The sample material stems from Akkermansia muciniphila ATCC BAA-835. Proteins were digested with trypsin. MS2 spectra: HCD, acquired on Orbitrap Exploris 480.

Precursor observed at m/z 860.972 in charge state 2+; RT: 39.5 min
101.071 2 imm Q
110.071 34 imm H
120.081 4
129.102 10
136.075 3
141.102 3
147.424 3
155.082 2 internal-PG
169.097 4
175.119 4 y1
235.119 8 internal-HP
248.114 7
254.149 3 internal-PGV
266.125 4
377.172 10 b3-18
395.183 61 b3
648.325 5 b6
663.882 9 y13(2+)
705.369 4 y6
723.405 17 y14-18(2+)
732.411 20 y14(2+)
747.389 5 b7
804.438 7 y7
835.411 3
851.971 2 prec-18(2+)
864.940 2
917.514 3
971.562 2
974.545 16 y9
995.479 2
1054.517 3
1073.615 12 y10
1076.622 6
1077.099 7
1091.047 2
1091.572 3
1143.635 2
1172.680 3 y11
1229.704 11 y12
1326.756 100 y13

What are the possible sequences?
  AWHPGVVGIVASQLMR	very strong, 99%

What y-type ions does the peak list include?
y1, y6, y7, y9, y10, y11, y12, y13 and y14.

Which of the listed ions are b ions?
b3, b6 and b7.